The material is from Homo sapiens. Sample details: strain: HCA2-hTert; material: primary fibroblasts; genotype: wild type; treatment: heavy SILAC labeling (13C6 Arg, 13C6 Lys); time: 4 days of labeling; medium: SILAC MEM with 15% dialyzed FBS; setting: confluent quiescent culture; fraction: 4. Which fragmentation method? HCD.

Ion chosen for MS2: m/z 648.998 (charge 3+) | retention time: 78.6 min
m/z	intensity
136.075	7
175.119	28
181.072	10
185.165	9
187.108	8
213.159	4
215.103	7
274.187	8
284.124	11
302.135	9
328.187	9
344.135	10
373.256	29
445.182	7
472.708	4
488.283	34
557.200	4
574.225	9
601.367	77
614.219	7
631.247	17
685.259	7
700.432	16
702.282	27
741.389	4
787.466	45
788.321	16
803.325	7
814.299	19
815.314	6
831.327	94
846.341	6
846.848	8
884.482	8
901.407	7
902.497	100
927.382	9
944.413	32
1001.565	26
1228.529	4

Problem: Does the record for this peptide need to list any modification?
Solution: Yes. What should be reported: carbamylation on the N-terminus.

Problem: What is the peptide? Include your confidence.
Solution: (+43.01)-HYTEGAELVDSVLDVVR - 99%

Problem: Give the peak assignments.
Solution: 902.50 is y8, 831.33 is b7, 601.37 is y5, 787.47 is y7, 488.28 is y4, 944.41 is b8, 373.26 is y3, 175.12 is y1, 702.28 is b6, 1001.57 is y9, 631.25 is b5, 700.43 is y6, 284.12 is internal VDS-H2O, 344.14 is b2, 181.07 is b1, 328.19 is internal LVD, 574.23 is b4, 302.14 is internal VDS, 185.17 is internal LV-CO, 187.11 is internal SV, 274.19 is y2, 884.48 is y8-H2O, 215.10 is internal VD, 136.08 is immonium Y, 445.18 is b3, 472.71 is b8^2, 213.16 is internal LV

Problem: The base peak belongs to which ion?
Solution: At m/z 902.497: y8, corresponding to the last 8 residues (DSVLDVVR), charge 1+.

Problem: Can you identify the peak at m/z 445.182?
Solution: You are looking at b3 at m/z 445.182, which corresponds to the first 3 residues (HYT), charge 1+.